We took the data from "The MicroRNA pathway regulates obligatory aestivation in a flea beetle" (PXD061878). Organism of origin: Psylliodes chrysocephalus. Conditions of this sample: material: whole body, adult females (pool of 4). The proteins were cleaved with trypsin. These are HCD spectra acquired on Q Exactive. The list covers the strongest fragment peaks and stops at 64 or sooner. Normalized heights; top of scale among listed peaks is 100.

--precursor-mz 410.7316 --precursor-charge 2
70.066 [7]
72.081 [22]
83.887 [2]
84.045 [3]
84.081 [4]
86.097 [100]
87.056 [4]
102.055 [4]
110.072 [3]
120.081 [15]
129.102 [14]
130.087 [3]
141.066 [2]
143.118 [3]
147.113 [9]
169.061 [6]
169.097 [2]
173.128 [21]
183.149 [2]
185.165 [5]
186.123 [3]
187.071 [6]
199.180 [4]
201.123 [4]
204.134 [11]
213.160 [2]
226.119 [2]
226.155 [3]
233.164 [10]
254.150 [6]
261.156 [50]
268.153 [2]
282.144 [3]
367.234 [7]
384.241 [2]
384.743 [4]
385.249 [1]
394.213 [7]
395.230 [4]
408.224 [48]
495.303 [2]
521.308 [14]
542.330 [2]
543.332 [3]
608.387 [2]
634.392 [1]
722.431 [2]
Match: EGLLFGGK, 0.99
PTMs: none; Elemental formula: C38H61N9O11; Mass error: -0.5 ppm; Intensity explained: 69%; Bonds covered: 6 of 7; Taxon: Psylliodes chrysocephalus; Neutral mass: 819.449 Da
Marked peaks: 147.113 (y1); 204.134 (y2); 261.156 (y3); 408.224 (y4); 521.308 (y5); 634.392 (y6); 187.071 (b2); 129.102 (y1-H2O); 130.087 (y1-NH3); 186.123 (y2-H2O); 169.061 (b2-H2O); 282.144 (b3-H2O); 395.230 (b4-H2O); 102.055 (a1); 84.045 (imm. E-H2O); 84.081 (imm. K-NH3); 86.097 (imm. L/I); 120.081 (imm. F)